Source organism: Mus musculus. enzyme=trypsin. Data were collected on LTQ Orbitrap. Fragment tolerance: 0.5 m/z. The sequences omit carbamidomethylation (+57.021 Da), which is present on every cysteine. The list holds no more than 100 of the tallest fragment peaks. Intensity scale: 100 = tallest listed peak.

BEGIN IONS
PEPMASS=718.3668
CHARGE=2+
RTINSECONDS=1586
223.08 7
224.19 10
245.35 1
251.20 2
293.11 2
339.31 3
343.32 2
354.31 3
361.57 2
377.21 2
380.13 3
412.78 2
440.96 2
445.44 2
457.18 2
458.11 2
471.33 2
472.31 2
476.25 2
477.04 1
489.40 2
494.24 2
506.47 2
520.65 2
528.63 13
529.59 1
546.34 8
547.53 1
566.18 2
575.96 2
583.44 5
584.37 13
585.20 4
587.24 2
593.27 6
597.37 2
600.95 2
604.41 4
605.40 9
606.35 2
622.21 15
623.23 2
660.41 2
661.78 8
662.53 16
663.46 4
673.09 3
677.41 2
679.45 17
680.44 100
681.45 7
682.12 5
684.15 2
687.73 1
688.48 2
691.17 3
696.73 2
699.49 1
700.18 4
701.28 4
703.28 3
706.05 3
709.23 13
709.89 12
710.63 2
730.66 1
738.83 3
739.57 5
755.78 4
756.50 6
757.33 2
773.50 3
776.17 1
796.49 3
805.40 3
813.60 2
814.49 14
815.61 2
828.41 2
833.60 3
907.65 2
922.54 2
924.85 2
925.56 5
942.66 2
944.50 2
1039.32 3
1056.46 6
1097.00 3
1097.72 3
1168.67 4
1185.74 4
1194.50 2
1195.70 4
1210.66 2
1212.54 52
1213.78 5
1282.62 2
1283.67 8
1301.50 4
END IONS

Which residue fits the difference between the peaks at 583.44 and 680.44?
That is a gap of 97.00, so it matches proline (P) (residue mass 97.05).

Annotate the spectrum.
224.19 y2 +AK(+6), 339.31 y3 +D, 583.44 y5 +PF, 680.44 y6 +P, 814.49 y7 +K(+6), 528.63 y9^2 +NQ, 1185.74 y10 +E, 251.20 b2 +SY, 380.13 b3 +E, 494.24 b4 +N, 622.21 b5 +Q, 756.50 b6 +K(+6), 1212.54 b10, 1283.67 b11 +A, 662.53 y6-18, 796.49 y7-18, 925.56 y8-17, 1168.67 y10-17, 584.37 y10-18^2, 604.41 b5-18, 605.40 b5-17, 1194.50 b10-18, 223.08 a2, 709.23 parent-18^2, 606.35 b5-17 isotope, 623.23 b5 isotope, 681.45 y6 isotope, 757.33 b6 isotope, 815.61 y7 isotope

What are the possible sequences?
SYENQK(+6)PPFDAK(+6)
Match probability: 99%
Other contenders: none in contention

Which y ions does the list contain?
y2, y3, y5, y6, y7, y9 and y10.

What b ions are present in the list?
b2, b3, b4, b5, b6, b10 and b11.